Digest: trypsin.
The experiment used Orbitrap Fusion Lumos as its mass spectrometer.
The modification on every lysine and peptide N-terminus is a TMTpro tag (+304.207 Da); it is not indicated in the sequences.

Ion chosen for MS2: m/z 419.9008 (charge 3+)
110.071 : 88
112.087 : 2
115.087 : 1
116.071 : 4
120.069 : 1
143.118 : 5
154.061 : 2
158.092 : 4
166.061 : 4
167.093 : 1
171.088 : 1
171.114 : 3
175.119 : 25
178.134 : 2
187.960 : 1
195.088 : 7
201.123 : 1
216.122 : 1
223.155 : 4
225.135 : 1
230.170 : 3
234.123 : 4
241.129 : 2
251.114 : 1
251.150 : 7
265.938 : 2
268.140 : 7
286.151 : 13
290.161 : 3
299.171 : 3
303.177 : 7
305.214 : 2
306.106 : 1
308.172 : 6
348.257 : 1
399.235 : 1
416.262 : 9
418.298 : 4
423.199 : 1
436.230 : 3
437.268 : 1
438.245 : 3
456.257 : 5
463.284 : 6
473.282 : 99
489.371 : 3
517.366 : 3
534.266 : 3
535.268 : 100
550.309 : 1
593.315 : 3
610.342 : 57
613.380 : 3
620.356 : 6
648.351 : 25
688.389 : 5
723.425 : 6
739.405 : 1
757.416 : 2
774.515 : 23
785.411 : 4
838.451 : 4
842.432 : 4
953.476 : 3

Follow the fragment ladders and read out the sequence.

The precursor, m/z 419.9008 with charge state 3+, has neutral mass 1256.681 Da.

Reading from the C-terminal end, the y series starts at water plus a proton (19.018):
y1 175.119: +156.101 = R
y2 303.177: +128.058 = Q
y3 416.262: +113.085 = L/I
y4 473.282: +57.020 = G
y5 610.342: +137.060 = H
y6 723.425: +113.083 = L/I
y7 838.451: +115.026 = D
Mass difference, last y ion to MH+: 419.24 = D with the terminal +304.21

With a proton (1.007) as the starting point, the b ladder from the N-terminus reads:
b2 535.268: +534.261 = a gap consistent with D + D, after taking off the terminal +304.21
b3 648.351: +113.083 = L/I
b4 785.411: +137.060 = H
b5 842.432: +57.021 = G
From the last b ion up to MH+ less water: 397.25 = an unread stretch

Peptide: DDLHGIQR | calculated mass: 1256.680 Da. The steps do not tell L from I, so the letters chosen there are not shown by the ladders.

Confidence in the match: 0.99
Identified fragments:
ion	m/z
Imm-H	110.071
Imm-R-NH3	112.087
internal GI-CO	143.118
y1-NH3	158.092
internal HG-CO	167.093
internal GI	171.114
y1	175.119
internal HG	195.088
internal LH-CO	223.155
internal LH	251.150
y2-NH3	286.151
internal GIQ	299.171
y2	303.177
tag ion	305.214
internal LHG	308.172
y3-NH3	399.235
y3	416.262
internal DLHG	423.199
internal HGIQ	436.230
y4-NH3	456.257
y4	473.282
b2	535.268
y5-NH3	593.315
y5	610.342
a3	620.356
b3	648.351
y6	723.425
a4	757.416
b4	785.411
y7	838.451
b5	842.432